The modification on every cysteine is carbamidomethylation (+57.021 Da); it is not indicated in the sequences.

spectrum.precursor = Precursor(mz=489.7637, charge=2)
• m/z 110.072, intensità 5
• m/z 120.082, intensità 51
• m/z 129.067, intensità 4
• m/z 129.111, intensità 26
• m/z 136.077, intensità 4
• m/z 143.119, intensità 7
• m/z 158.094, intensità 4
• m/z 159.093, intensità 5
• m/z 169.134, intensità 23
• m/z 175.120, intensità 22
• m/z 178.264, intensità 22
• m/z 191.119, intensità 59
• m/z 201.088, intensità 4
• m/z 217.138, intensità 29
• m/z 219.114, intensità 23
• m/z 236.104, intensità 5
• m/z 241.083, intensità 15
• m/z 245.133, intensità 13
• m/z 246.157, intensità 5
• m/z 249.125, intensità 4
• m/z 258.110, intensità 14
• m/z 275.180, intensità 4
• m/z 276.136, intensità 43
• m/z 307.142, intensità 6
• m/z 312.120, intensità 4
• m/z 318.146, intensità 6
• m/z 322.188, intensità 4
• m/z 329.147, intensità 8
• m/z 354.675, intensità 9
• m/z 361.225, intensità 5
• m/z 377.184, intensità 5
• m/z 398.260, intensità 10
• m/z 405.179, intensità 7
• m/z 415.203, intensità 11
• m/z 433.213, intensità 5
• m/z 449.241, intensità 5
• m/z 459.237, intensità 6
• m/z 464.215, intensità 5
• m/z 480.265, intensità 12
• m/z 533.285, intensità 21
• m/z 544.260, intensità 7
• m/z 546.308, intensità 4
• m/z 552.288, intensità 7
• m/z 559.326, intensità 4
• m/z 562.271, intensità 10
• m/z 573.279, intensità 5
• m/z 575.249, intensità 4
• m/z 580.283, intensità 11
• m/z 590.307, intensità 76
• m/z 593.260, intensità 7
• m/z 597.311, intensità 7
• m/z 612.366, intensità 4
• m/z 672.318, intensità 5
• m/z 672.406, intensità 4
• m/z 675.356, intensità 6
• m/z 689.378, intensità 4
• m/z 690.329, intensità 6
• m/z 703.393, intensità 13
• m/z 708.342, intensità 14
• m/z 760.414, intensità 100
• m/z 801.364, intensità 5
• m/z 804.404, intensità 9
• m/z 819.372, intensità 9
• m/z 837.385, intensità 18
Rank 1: AFGLGPNFR
Match confidence: confident
Not ruled out: none
Modified residues: none | Elemental formula: C46H67N13O11 | Matched intensity: 50% | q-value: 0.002 | From protein: Aminotransferase (aatAch, Q2K5X1) | Protein's organism: Rhizobium etli | Precursor neutral mass: 977.513 Da | Cleavage: one end was not made by the enzyme | Order taken from the database: A1-F2, P6-N7
Marked peaks:
• m/z 110.072, intensità 5 <?>
• m/z 120.082, intensità 51 <immonium F>
• m/z 129.067, intensità 4 <?>
• m/z 129.111, intensità 26 <?>
• m/z 136.077, intensità 4 <?>
• m/z 143.119, intensità 7 <?>
• m/z 158.094, intensità 4 <y1-NH3>
• m/z 159.093, intensità 5 <?>
• m/z 169.134, intensità 23 <?>
• m/z 175.120, intensità 22 <y1>
• m/z 178.264, intensità 22 <?>
• m/z 191.119, intensità 59 <a2>
• m/z 201.088, intensità 4 <?>
• m/z 217.138, intensità 29 <?>
• m/z 219.114, intensità 23 <b2>
• m/z 236.104, intensità 5 <?>
• m/z 241.083, intensità 15 <?>
• m/z 245.133, intensità 13 <?>
• m/z 246.157, intensità 5 <?>
• m/z 249.125, intensità 4 <?>
• m/z 258.110, intensità 14 <?>
• m/z 275.180, intensità 4 <?>
• m/z 276.136, intensità 43 <b3>
• m/z 307.142, intensità 6 <?>
• m/z 312.120, intensità 4 <?>
• m/z 318.146, intensità 6 <?>
• m/z 322.188, intensità 4 <y2>
• m/z 329.147, intensità 8 <?>
• m/z 354.675, intensità 9 <?>
• m/z 361.225, intensità 5 <?>
• m/z 377.184, intensità 5 <?>
• m/z 398.260, intensità 10 <?>
• m/z 405.179, intensità 7 <?>
• m/z 415.203, intensità 11 <?>
• m/z 433.213, intensità 5 <?>
• m/z 449.241, intensità 5 <?>
• m/z 459.237, intensità 6 <?>
• m/z 464.215, intensità 5 <?>
• m/z 480.265, intensità 12 <?>
• m/z 533.285, intensità 21 <y4>
• m/z 544.260, intensità 7 <?>
• m/z 546.308, intensità 4 <?>
• m/z 552.288, intensità 7 <?>
• m/z 559.326, intensità 4 <?>
• m/z 562.271, intensità 10 <?>
• m/z 573.279, intensità 5 <y5-NH3>
• m/z 575.249, intensità 4 <?>
• m/z 580.283, intensità 11 <?>
• m/z 590.307, intensità 76 <y5>
• m/z 593.260, intensità 7 <?>
• m/z 597.311, intensità 7 <?>
• m/z 612.366, intensità 4 <?>
• m/z 672.318, intensità 5 <?>
• m/z 672.406, intensità 4 <?>
• m/z 675.356, intensità 6 <?>
• m/z 689.378, intensità 4 <?>
• m/z 690.329, intensità 6 <?>
• m/z 703.393, intensità 13 <y6>
• m/z 708.342, intensità 14 <?>
• m/z 760.414, intensità 100 <y7>
• m/z 801.364, intensità 5 <?>
• m/z 804.404, intensità 9 <b8>
• m/z 819.372, intensità 9 <?>
• m/z 837.385, intensità 18 <?>

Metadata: Species of origin: Rhizobium etli CFN 42. Conditions of this sample: strain: CFN42; material: bacteroids from root nodules; setting: symbiosis with Phaseolus vulgaris; time: 18 days post-inoculation. Digestion: trypsin. Recorded with HCD fragmentation (instrument: LTQ).